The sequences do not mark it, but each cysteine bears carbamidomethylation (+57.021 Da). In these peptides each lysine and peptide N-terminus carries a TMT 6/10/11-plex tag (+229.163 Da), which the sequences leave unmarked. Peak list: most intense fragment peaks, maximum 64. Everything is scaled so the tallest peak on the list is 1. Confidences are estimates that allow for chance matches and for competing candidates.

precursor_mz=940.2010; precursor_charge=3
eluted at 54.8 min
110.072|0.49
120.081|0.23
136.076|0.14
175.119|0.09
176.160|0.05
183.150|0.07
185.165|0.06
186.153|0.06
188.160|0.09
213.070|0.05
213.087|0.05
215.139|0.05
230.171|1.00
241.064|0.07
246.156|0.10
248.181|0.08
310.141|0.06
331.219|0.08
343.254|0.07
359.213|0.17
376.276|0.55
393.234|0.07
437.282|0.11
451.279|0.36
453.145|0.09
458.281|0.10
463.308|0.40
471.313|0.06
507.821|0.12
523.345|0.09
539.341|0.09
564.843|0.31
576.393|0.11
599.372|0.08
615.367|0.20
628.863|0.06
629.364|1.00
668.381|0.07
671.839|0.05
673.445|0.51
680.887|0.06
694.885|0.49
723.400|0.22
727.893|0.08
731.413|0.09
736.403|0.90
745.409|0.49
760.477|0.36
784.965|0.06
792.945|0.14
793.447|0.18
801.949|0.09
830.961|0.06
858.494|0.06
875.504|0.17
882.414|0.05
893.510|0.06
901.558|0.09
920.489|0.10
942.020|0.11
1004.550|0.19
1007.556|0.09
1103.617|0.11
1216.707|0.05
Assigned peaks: 376.276 y1+, 463.308 y2+, 576.393 y3+, 673.445 y4+, 760.477 y5+, 875.504 y6+, 1004.550 y7+, 1103.617 y8+, 1216.707 y9+, 901.558 b4+, 451.279 b4++, 507.821 b5++, 564.843 b6++, 629.364 b7++, 694.885 b8++, 745.409 b9++, 801.949 b10++, 858.494 b11++, 736.403 b9-H2O++, 792.945 b10-H2O++, 215.139 internal-TI, 230.171 intact tag, 793.447 b10-H2O++ isotope
Plausible peptides:
1. NKAEINEMTIIVEDSPLSK - 99%
Mods: only the fixed ones | Error: +1.6 ppm | Intensity explained: 66% | Backbone bonds with an ion: 15 of 18 | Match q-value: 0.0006 | Measured neutral mass: 2817.581 Da | Order taken from the database: N1-E4

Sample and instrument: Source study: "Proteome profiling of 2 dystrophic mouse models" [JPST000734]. Sample species: Mus musculus. The sample: strain: C57BL/6 background; material: tibialis anterior muscle; health: mixed: healthy and Duchenne muscular dystrophy models; time: 16 weeks of age; multiplexed genotypes: wild type, mdx, mdx52 (3 mice each); fraction: IEF fraction 46. The peptides come from proteins digested with trypsin. Mass spectrometer Q Exactive, fragmentation HCD.